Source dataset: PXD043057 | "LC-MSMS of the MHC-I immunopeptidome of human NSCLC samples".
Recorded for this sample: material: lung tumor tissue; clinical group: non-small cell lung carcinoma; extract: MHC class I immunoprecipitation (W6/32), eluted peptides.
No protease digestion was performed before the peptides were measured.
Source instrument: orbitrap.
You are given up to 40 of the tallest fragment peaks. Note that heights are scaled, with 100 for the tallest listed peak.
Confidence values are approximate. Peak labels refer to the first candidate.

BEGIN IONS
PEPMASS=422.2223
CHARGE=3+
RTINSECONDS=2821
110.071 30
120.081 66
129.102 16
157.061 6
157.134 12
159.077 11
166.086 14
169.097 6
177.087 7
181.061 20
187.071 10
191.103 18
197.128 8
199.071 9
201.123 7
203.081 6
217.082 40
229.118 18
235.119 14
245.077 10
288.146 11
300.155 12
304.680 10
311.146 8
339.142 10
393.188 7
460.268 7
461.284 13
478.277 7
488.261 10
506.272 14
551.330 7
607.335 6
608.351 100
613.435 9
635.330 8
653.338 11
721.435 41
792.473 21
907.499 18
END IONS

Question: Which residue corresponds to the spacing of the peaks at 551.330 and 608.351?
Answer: Delta = 57.021; match: glycine (G) (residue mass 57.021).

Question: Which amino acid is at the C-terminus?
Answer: That is phenylalanine (F).

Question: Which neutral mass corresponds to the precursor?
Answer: Computed: 1263.645 Da. Method: (m/z − 1.00728) × 3.

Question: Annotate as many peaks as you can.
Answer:
166.086  y1
551.330  y4
608.351  y5
304.680  y5^2
721.435  y6
792.473  y7
907.499  y8
245.077  b2
217.082  a2
159.077  int(GT)
187.071  int(DA)
201.123  int(LD-CO)
229.118  int(LD)
300.155  int(LDA)
120.081  imm. F

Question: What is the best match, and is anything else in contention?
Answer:
* DELDAIGTKRF | very strong

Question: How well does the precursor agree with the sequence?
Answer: The calculated m/z is 422.2226, so the error is -0.7 ppm.

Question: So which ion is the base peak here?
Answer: The m/z 608.351 peak is y5, meaning the last 5 residues (GTKRF), charge 1+.

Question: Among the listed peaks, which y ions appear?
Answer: y1, y4, y5, y6, y7 and y8.